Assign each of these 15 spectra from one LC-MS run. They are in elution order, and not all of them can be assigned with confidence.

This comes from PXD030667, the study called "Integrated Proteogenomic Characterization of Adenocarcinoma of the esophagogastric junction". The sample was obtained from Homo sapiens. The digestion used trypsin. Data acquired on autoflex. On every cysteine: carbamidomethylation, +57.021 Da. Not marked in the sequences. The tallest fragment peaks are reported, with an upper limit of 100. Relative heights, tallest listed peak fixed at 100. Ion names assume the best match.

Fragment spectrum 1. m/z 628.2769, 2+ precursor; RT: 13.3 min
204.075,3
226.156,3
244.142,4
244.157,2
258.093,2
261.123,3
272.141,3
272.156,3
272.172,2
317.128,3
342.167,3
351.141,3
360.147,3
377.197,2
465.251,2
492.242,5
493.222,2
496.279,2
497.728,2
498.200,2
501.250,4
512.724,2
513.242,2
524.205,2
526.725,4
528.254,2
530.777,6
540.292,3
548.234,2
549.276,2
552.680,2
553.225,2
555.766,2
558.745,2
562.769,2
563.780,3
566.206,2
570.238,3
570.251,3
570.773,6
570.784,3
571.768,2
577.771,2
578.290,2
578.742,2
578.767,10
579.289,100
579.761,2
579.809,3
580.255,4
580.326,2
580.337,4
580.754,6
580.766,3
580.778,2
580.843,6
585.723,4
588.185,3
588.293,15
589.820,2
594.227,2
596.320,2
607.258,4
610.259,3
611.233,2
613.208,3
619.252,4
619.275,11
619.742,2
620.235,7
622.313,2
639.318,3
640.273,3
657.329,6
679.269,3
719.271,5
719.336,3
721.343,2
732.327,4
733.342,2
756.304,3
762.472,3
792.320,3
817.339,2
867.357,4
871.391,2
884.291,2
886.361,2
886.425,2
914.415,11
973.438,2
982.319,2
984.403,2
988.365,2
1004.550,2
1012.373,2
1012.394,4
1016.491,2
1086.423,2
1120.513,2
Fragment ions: 501.250 y4, 588.293 y5 +S, 732.327 y7 +GS, 244.142 b2 +RS, 1012.394 b9, 226.156 y2-18, 498.200 y9-17(2+), 657.329 b7-98, 914.415 b9-98, 984.403 a9, 579.289 parent-98(2+), 619.275 parent-18(2+)
Interpretation: RSLS[Phospho]GSSPCPK (confidence 55%); else RSLSGS[Phospho]SPCPK (confidence 30%); else RSLSGSS[Phospho]PCPK (confidence 5%); else RS[Phospho]LSGSSPCPK (confidence 5%)
Localization is not certain.

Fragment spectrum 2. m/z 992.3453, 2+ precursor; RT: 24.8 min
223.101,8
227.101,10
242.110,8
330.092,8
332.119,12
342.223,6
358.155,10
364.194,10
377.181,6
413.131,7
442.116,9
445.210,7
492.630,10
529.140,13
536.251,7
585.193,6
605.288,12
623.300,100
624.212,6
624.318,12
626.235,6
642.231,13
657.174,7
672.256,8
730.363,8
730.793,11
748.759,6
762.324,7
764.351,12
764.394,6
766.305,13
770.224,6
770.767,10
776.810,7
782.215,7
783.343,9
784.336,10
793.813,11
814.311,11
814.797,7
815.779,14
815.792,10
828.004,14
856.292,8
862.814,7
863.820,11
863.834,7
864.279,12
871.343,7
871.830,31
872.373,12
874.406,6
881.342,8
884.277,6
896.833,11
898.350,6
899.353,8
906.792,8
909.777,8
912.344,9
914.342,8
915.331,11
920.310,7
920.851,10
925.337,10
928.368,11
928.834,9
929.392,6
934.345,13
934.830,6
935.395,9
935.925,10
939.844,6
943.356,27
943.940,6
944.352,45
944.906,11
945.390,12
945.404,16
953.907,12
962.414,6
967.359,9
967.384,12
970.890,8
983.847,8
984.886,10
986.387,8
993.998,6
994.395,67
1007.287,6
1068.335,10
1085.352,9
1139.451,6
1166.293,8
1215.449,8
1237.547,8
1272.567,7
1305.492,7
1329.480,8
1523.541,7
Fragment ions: 623.300 y5, 783.343 y6 +C, 898.350 y7 +D, 1215.449 y10 +DDS, 1329.480 y11 +N, 920.310 y15(2+), 884.277 b8, 605.288 y5-18, 766.305 y6-17, 881.342 y7-17, 967.384 y8-18, 814.797 y14-98(2+), 871.343 y15-98(2+), 1068.335 b10-18, 1523.541 b14-98, 943.356 parent-98(2+), 983.847 parent-17(2+)
Interpretation: GSLDS[Phospho]DNDDSDCPYSEK (confidence 80%); else GSLDSDNDDS[Phospho]DCPYSEK (confidence 10%); else GS[Phospho]LDSDNDDSDCPYSEK (confidence 10%)
Localization is not certain.

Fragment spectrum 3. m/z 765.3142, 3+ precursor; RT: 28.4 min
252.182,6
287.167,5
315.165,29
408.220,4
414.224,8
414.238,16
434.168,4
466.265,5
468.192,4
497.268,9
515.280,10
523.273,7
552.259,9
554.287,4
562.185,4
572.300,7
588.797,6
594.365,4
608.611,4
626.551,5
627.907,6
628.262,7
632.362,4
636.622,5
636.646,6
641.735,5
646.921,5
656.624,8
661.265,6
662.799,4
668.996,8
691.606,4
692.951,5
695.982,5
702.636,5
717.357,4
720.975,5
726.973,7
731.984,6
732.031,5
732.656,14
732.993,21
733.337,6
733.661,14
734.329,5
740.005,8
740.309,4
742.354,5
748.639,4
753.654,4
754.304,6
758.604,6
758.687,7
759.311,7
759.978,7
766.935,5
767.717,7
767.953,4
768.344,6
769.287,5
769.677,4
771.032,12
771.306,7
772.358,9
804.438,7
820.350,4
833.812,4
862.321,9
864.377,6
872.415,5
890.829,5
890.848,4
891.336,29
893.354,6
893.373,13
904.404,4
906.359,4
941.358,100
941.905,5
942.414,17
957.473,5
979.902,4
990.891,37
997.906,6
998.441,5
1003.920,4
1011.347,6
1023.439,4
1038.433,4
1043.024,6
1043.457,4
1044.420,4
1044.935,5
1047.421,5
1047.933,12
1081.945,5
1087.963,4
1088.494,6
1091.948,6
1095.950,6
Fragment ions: 552.259 y6, 315.165 b3 +NSL, 515.280 b5 +VT, 572.300 b6 +G, 1038.433 y20-17(2+), 1081.945 y21-17(2+), 497.268 b5-18, 554.287 b6-18, 287.167 a3, 732.656 parent-98(3+), 759.311 parent-18(3+), 732.993 parent-98(3+)+i
Interpretation: NSLVTGGEDDRMSVNS[Phospho]GSSSSK (confidence 35%); else NSLVTGGEDDRMS[Phospho]VNSGSSSSK (confidence 20%)
Localization is not certain.

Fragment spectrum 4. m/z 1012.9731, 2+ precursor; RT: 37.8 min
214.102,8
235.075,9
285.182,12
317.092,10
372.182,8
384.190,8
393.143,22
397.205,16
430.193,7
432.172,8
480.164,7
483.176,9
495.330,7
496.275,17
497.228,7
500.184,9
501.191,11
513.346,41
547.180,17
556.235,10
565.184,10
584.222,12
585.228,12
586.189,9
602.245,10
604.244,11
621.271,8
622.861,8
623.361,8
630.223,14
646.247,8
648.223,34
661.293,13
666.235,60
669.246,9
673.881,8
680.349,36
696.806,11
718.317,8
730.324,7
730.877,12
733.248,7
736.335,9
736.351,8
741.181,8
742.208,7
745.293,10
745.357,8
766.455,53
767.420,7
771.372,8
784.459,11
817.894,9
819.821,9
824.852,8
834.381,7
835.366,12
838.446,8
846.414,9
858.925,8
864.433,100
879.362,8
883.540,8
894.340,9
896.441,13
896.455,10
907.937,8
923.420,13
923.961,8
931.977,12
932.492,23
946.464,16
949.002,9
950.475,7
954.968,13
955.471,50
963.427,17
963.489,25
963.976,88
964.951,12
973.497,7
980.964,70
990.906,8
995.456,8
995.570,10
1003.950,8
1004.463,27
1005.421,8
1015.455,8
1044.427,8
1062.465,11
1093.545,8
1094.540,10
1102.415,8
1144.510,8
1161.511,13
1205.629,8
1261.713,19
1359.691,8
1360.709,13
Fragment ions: 513.346 y4, 680.349 y5 +S[Phospho], 864.433 y7 +PS, 963.489 y8 +V, 1205.629 y10 +LE, 1359.691 y12 +PG, 730.877 y13(2+) +T, 235.075 b2 +SM[Oxidation], 393.143 b4 +GT, 565.184 b6 +GD, 666.235 b7 +T, 1161.511 b12, 766.455 y7-98, 846.414 y7-18, 946.464 y8-17, 1261.713 y12-98, 858.925 y16-17(2+), 501.191 b6-64, 547.180 b6-18, 602.245 b7-64, 648.223 b7-18, 745.293 b8-18, 1044.427 b11-18, 963.976 parent-98(2+), 980.964 parent-64(2+), 1003.950 parent-18(2+), 1004.463 parent-17(2+), 397.205 int. PGLE, 496.275 int. PGLEV
Interpretation: SM[Oxidation]GTGDTPGLEVPSS[Phospho]PLRK (confidence 85%); else SM[Oxidation]GTGDTPGLEVPS[Phospho]SPLRK (confidence 15%)
Localization is not certain.
Formula: C81H138N23O33PS
Explained intensity: 52%

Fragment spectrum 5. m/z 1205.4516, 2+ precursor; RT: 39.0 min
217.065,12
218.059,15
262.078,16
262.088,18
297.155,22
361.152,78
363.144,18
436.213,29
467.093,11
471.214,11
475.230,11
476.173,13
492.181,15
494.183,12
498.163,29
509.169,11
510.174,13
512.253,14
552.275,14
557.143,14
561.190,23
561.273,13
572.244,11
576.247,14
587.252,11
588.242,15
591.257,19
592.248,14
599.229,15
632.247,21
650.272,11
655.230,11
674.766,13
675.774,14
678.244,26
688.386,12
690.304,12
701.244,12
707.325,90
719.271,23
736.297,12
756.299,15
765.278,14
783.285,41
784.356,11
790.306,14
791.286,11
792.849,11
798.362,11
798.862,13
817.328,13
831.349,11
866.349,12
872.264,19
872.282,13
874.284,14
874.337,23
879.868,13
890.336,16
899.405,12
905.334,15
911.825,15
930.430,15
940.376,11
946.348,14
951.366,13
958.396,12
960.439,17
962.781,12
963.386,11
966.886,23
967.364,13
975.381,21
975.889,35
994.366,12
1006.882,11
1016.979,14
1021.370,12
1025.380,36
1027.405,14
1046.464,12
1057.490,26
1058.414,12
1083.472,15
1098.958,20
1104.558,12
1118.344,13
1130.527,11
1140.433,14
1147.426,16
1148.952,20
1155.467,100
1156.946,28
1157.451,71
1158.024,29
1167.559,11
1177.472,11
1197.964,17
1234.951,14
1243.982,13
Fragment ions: 436.213 y4, 707.325 y7 +PSS, 874.337 y8 +S[Phospho], 1058.414 y10 +PS, 1155.467 y11 +P, 994.366 y17(2+), 510.174 b5, 783.285 b7 +WS, 946.348 b8 +Y, 690.304 y7-17, 960.439 y10-98, 1057.490 y11-98, 492.181 b5-18, 678.244 b6-18, 765.278 b7-18, 1157.451 b10-98
Interpretation: GSDYSWSYQT[Phospho]PPSS[Phospho]PSSSSSR (confidence 75%); else GSDYSWSYQT[Phospho]PPS[Phospho]SPSSSSSR (confidence 10%)
Localization is not certain.

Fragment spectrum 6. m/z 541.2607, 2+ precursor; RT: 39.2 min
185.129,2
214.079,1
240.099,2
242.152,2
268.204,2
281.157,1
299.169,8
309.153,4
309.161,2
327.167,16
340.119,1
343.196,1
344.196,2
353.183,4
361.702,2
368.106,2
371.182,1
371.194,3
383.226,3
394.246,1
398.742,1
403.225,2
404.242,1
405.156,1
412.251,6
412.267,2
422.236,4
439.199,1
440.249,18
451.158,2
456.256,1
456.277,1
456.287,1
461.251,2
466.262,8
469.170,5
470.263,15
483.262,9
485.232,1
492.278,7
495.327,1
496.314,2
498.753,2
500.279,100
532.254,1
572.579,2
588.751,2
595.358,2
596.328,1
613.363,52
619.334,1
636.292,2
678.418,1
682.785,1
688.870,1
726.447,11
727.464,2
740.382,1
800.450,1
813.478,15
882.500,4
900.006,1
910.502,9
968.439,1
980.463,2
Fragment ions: 403.225 y3 +VER, 500.279 y4 +P, 613.363 y5 +I, 726.447 y6 +I, 813.478 y7 +S, 469.170 b4, 595.358 y5-18, 882.500 y8-98, 371.194 b4-98, 451.158 b4-18, 492.278 parent-98(2+), 532.254 parent-18(2+)
Interpretation: TS[Phospho]SIIPVER (confidence 85%); else T[Phospho]SSIIPVER (confidence 15%)
Localization is not certain.
Formula: C43H77N12O18P
Explained intensity: 56%

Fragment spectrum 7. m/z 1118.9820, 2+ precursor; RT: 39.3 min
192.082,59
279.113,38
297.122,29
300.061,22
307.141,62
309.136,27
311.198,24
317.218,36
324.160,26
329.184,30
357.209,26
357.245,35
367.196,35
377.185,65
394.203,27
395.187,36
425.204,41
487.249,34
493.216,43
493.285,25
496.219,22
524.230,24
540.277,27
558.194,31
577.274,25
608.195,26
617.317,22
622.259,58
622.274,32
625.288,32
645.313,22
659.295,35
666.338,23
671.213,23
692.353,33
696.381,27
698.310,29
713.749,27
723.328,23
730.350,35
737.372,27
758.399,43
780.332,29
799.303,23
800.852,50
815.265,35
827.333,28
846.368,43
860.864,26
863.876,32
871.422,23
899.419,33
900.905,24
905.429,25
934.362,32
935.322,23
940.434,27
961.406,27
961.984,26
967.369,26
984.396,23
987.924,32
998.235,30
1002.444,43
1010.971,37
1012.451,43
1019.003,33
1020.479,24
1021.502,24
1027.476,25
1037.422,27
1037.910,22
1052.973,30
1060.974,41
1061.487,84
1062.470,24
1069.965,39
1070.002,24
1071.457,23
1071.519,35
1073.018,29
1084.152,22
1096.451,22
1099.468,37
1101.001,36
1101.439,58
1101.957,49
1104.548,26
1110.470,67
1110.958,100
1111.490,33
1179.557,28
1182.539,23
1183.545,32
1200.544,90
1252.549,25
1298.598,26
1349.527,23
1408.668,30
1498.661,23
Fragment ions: 307.141 y2 +CK, 493.216 y3 +W, 622.259 y4 +E, 1002.444 y8, 1200.544 y10 +PT, 1037.422 b9, 1182.539 y10-18, 1349.527 y11-18, 394.203 b4-18, 395.187 b4-17, 524.230 b5-17, 625.288 b6-17, 737.372 b7-18, 863.876 b16-18(2+), 1070.002 parent-98(2+), 1110.470 parent-17(2+), 1183.545 y10-18+i
Interpretation: QPSVETLDS[Phospho]PTGSHVEWCK (confidence 90%)
Formula: C92H142N25O36PS
Explained intensity: 20%

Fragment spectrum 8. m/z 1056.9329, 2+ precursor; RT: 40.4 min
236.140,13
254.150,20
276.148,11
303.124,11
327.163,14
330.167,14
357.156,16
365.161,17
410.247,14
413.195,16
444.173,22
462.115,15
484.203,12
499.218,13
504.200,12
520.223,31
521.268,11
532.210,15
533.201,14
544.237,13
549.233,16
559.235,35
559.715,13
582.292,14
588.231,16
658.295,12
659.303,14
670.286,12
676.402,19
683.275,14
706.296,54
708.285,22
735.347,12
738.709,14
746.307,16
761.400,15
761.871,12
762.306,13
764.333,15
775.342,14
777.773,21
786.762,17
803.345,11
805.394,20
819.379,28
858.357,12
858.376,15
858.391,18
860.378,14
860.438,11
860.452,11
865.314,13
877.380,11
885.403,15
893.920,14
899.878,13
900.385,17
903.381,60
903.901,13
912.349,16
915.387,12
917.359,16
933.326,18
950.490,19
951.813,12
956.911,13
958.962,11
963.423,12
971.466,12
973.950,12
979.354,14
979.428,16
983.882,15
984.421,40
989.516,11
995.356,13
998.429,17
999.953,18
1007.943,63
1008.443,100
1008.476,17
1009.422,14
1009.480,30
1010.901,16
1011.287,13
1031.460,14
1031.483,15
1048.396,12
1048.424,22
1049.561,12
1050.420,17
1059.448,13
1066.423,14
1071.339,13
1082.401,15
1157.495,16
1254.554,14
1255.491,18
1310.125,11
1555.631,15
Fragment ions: 520.223 y4, 706.296 y5 +W, 819.379 y6 +I, 1031.460 y8 +PD, 1255.491 y10 +GS[Phospho], 956.911 y16(2+), 559.235 b5, 858.391 b8 +EGI, 1082.401 b10 +GS[Phospho], 983.882 b17(2+), 1157.495 y10-98, 984.421 b10-98, 533.201 b10-17(2+), 1007.943 parent-98(2+), 1048.424 parent-17(2+), 544.237 int. DIWE, 1008.443 parent-98(2+)+i
Interpretation: AEDKDEGIGS[Phospho]PDIWEDEK (confidence 90%)
Formula: C86H130N21O39P
Explained intensity: 29%

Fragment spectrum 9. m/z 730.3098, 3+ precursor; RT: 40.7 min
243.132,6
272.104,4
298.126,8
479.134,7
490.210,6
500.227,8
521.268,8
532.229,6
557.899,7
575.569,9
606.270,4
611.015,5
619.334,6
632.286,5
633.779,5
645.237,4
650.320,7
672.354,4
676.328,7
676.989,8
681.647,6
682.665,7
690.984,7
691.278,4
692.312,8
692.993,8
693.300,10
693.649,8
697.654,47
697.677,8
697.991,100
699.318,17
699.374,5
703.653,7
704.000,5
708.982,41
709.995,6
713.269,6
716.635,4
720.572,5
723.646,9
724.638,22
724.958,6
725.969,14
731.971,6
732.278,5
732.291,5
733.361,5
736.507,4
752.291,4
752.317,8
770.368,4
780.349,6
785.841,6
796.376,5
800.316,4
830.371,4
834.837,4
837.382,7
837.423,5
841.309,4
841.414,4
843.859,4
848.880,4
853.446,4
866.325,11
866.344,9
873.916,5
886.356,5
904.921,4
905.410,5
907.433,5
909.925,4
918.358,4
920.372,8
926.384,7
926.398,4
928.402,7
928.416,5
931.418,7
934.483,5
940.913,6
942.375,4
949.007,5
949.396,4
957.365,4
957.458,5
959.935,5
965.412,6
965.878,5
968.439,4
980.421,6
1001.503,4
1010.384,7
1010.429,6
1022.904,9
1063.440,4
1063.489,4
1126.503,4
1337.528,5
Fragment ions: 521.268 y4, 650.320 y5 +E, 926.398 y7 +EM[Oxidation], 1063.440 y8 +H, 532.229 y8(2+), 904.921 y14(2+), 752.291 b6, 866.344 b7 +N, 490.210 b8(2+) +L, 1126.503 b9 +F, 632.286 b10(2+) +H, 834.837 b13(2+) +EM[Oxidation]E, 785.841 b13-98(2+), 697.654 parent-98(3+), 708.982 parent-64(3+), 724.638 parent-17(3+), 697.991 parent-98(3+)+i
Interpretation: RGS[Phospho]LEENLFHEM[Oxidation]ETCLK (confidence 95%)
Formula: C88H142N25O34PS2
Explained intensity: 36%

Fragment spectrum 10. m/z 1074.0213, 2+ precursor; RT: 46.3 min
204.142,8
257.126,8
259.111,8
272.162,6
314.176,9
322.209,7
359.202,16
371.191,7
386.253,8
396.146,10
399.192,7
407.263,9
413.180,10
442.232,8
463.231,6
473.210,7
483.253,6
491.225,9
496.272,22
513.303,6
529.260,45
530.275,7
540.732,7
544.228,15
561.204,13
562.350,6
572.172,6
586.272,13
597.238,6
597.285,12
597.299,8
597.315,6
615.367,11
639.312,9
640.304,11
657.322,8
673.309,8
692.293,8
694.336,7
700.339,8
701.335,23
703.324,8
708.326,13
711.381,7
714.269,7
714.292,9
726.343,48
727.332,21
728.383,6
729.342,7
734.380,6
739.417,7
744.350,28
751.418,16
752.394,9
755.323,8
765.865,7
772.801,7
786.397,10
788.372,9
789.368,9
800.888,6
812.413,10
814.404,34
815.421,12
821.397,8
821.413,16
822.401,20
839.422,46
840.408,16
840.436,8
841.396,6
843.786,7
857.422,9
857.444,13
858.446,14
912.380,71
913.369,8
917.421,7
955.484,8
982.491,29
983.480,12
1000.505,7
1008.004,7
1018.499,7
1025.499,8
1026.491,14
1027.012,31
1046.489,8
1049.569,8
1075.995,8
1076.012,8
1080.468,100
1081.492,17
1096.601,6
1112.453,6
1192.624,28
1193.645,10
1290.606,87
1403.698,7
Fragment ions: 359.202 y3 +PSR, 714.292 y6 +STS[Phospho], 912.380 y8 +PT, 1080.468 y10 +PA, 540.732 y10(2+), 597.285 y11(2+) +L, 1290.606 y12 +P, 1403.698 y13 +L, 314.176 b3 +ALE, 442.232 b4 +Q, 529.260 b5 +S, 657.322 b6 +Q, 744.350 b7 +S, 857.444 b8 +L, 814.404 y8-98, 982.491 y10-98, 1192.624 y12-98, 800.888 y15-18(2+), 639.312 b6-18, 640.304 b6-17, 726.343 b7-18, 727.332 b7-17, 839.422 b8-18, 840.408 b8-17, 1049.569 b10-18, 371.191 int. LEQ
Interpretation: ALEQSQSLPLPAPTSTS[Phospho]PSR (confidence 80%); else ALEQSQSLPLPAPTS[Phospho]TSPSR (confidence 10%); else ALEQSQSLPLPAPTST[Phospho]SPSR (confidence 5%)
Localization is not certain.

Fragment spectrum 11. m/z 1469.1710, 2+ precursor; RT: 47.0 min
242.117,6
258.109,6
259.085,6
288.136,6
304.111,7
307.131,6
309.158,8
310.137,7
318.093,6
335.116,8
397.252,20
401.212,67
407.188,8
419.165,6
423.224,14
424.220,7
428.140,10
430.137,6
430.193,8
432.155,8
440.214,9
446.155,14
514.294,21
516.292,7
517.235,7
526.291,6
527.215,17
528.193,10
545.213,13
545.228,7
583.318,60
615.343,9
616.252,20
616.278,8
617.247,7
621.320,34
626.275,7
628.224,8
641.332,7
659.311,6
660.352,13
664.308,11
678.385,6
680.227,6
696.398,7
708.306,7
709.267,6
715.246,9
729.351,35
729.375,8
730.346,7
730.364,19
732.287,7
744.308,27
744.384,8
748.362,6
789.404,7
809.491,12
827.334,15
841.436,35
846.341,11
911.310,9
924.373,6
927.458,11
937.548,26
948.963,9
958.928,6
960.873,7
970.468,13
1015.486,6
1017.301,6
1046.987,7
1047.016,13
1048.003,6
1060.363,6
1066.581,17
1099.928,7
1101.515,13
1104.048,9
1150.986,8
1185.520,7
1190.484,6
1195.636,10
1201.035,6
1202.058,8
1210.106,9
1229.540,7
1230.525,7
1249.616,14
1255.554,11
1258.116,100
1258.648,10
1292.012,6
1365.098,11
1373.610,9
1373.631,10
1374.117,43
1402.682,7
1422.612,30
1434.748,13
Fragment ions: 401.212 y3 +PER, 514.294 y4 +I, 615.343 y5 +T, 744.384 y6 +E, 841.436 y7 +P, 1258.116 y24(2+), 827.334 b8-18, 924.373 b9-18, 310.137 int. PPD, 423.224 int. PPDL, 440.214 int. PTPGS, 621.320 int. PPDLPT
Interpretation: S[Phospho]SPAPPDLPTPGSAAGVQQEEPETIPER (confidence 80%); else SS[Phospho]PAPPDLPTPGSAAGVQQEEPETIPER (confidence 10%)
Localization is not certain.

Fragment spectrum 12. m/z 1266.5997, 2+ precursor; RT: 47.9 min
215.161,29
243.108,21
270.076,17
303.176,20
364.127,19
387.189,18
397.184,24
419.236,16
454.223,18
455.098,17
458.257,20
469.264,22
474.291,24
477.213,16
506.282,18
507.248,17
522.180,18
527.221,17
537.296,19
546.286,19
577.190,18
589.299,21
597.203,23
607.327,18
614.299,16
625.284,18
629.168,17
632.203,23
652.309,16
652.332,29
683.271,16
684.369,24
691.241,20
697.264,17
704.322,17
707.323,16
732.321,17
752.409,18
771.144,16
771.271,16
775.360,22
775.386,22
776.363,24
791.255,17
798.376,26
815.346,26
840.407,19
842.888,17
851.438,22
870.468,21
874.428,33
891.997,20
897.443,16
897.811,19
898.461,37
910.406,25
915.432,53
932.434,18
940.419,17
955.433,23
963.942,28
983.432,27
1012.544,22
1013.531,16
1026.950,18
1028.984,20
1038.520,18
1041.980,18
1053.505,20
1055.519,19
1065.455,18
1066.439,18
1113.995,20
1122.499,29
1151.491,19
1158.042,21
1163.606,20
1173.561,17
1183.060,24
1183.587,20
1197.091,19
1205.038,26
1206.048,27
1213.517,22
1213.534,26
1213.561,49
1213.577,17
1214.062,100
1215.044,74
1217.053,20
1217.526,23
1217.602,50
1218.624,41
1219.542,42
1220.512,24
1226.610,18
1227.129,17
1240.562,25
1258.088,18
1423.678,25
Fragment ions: 303.176 y3 +AGR, 704.322 y8, 775.360 y9 +A, 874.428 y10 +V, 1423.678 y15, 364.127 b3 +S[Phospho]PV, 477.213 b4 +I, 652.332 b7-98, 898.461 b9-98, 1041.980 b21-18(2+), 1217.602 parent-98(2+), 1258.088 parent-17(2+)
Interpretation: S[Phospho]PVIGSEVFLPNSNHVASGAGEAGR (confidence 90%)
Formula: C105H167N32O39P
Explained intensity: 13%

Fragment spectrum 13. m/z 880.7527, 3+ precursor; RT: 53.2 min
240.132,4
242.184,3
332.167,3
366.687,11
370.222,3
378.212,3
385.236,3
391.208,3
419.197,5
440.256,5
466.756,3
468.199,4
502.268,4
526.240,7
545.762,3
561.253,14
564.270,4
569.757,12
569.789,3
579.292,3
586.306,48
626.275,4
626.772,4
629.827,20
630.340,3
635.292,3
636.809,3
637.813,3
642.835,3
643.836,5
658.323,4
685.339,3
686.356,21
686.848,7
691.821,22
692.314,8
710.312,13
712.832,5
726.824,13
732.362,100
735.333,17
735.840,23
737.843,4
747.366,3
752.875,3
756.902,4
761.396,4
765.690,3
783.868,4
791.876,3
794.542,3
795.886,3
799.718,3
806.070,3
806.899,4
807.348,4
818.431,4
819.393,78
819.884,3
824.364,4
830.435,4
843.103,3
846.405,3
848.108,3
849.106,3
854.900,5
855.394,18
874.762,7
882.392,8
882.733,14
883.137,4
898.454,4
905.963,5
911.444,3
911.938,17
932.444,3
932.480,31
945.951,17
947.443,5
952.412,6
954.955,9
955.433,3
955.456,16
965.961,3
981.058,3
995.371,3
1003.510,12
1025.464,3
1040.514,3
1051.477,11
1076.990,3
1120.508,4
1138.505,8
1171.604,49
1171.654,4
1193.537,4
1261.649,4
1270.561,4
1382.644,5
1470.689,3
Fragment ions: 564.270 y5, 732.362 y7 +PA, 366.687 y7(2+), 819.393 y8 +S, 932.480 y9 +L, 1003.510 y10 +A, 502.268 y10(2+), 1171.604 y12 +PA, 586.306 y12(2+), 629.827 y13(2+) +S, 686.356 y14(2+) +L, 710.312 b6, 824.364 b7 +N, 952.412 b8 +Q, 1051.477 b9 +V, 526.240 b9(2+), 1138.505 b10 +S, 569.757 b10(2+), 635.292 b11(2+) +M, 1382.644 b12 +L, 691.821 b12(2+), 735.333 b13(2+) +S, 783.868 b14(2+) +P, 854.900 b16(2+) +AA, 911.444 b17(2+) +L, 954.955 b18(2+) +S, 692.314 b6-18, 468.199 b8-17(2+), 1120.508 b10-18, 561.253 b10-17(2+), 626.275 b11-18(2+), 626.772 b11-17(2+), 642.835 b12-98(2+), 726.824 b13-17(2+), 846.405 b16-17(2+), 905.963 b18-98(2+), 945.951 b18-18(2+), 848.108 parent-98(3+), 874.762 parent-18(3+), 240.132 int. PAA, 419.197 int. SMLS, 735.840 b13(2+)+i, 955.456 b18(2+)+i
Interpretation: KSS[Phospho]VDLNQVSMLSPAALSPASSSQR (confidence 50%); else KS[Phospho]SVDLNQVSMLSPAALSPASSSQR (confidence 45%)
Localization is not certain.

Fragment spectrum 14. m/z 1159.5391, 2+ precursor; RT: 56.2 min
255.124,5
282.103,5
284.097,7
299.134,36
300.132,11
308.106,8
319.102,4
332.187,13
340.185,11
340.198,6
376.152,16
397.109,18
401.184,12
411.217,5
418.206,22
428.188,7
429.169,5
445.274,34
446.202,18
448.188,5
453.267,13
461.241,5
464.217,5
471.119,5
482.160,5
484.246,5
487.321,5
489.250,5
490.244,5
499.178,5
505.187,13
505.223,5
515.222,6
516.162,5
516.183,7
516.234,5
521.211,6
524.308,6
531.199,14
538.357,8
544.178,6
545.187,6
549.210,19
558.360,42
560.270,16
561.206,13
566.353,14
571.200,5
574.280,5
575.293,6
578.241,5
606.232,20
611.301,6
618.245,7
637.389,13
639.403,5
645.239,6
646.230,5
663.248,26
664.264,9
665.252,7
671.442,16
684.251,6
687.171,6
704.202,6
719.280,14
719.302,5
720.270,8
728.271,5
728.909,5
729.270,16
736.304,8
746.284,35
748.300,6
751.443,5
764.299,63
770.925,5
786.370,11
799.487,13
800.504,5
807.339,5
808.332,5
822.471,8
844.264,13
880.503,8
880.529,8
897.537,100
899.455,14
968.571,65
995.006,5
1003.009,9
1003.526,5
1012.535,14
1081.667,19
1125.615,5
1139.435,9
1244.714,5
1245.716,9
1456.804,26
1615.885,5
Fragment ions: 332.187 y3 +GQK, 445.274 y4 +L, 558.360 y5 +L, 671.442 y6 +I, 897.537 y8 +PE, 968.571 y9 +A, 1081.667 y10 +I, 1244.714 y11 +Y, 1456.804 y13 +PD, 728.909 y13(2+), 397.109 b3 +T[Phospho]NT, 544.178 b4 +F, 704.202 b5 +C, 880.503 y8-17, 770.925 y14-17(2+), 1003.009 y18-18(2+), 299.134 b3-98, 446.202 b4-98, 606.232 b5-98, 663.248 b6-98, 764.299 b7-98, 844.264 b7-18, 1139.435 b10-98, 516.183 a4, 308.106 int. FC, 340.185 int. PEI, 453.267 int. PEIL, 560.270 int. PDYIA, 566.353 int. PEILL
Interpretation: T[Phospho]NTFCGTPDYIAPEILLGQK (confidence 70%); else TNT[Phospho]FCGTPDYIAPEILLGQK (confidence 25%)
Localization is not certain.

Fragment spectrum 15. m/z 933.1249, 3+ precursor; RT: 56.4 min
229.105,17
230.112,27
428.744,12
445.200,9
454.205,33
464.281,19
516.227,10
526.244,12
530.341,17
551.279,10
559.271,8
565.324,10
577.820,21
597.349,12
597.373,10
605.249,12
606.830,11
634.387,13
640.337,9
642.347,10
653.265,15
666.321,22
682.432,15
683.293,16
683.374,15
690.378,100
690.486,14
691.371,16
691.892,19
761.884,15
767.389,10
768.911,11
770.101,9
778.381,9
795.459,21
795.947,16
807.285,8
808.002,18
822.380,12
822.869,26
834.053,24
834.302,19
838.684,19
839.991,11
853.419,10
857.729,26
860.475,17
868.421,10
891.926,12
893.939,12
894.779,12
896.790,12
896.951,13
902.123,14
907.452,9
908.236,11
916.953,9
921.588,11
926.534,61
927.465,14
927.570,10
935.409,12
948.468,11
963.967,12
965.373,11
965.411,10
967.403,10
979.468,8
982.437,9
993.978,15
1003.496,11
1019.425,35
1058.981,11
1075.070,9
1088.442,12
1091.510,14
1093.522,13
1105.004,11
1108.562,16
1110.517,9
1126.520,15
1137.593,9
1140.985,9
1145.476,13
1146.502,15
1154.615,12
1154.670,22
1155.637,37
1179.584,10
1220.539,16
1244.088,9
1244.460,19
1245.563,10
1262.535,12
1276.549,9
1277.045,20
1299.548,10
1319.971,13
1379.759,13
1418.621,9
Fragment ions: 682.432 y6, 926.534 y8 +PF, 577.820 y10(2+) +PM, 1379.759 y12 +PQ, 690.378 y12(2+), 795.459 y14(2+) +PI, 965.411 b9, 1418.621 b13, 1137.593 y10-17, 683.293 b7-98, 834.302 b8-18, 1110.517 b11-98, 927.465 parent-17(3+)
Interpretation: ENAGS[Phospho]LEAINEPIPQPMPFPPSIIR (confidence 90%)
Formula: C122H194N31O40PS
Explained intensity: 21%